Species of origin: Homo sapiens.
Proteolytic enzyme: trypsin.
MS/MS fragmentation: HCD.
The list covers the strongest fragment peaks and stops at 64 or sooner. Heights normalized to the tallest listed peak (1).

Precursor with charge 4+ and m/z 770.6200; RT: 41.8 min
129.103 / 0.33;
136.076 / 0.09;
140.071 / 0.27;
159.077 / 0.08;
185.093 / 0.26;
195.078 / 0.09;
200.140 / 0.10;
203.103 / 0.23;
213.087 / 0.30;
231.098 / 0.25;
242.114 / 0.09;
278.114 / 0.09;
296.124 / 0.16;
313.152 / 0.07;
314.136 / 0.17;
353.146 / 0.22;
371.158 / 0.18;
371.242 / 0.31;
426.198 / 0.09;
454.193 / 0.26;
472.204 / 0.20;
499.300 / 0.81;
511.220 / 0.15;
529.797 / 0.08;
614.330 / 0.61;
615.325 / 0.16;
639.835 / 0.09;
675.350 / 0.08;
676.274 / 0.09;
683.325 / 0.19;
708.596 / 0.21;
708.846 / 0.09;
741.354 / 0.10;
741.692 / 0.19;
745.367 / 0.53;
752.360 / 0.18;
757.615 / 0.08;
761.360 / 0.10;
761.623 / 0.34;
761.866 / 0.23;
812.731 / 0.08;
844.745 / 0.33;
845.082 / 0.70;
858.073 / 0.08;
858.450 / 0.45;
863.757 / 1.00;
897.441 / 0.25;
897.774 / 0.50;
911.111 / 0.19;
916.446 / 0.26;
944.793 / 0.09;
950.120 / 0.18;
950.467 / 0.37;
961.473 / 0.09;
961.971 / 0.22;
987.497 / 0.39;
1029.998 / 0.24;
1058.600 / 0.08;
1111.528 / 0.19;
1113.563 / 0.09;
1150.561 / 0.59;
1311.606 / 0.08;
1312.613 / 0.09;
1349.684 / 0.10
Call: ETTGTGPNVYHENDTIAKYEIMDGAPVR picked at isotope +1 [90%]
Elemental formula: C132H204N36O47S
Explained intensity: 67%
Organism: Homo sapiens
Observed mass: 3078.451 Da (M+1 peak)
Labelled peaks:
371.242	y3
499.300	y5
614.330	y6
745.367	y7
858.450	y8
987.497	y9
1150.561	y10
639.835	y11++
1349.684	y12
675.350	y12++
961.473	y17++
1029.998	y18++
1111.528	y19++
741.354	y19+++
844.745	y22+++
863.757	y23+++
897.441	y24+++
916.446	y25+++
950.120	y26+++
231.098	b2
213.087	b2-H2O
314.136	b3-H2O
371.158	b4-H2O
472.204	b5-H2O
203.103	a2
159.077	int(TG)
200.140	int(AK)
313.152	int(GTGP)
136.076	immonium Y
741.692	y19+++ isotope
845.082	y22+++ isotope
897.774	y24+++ isotope
961.971	y17++ isotope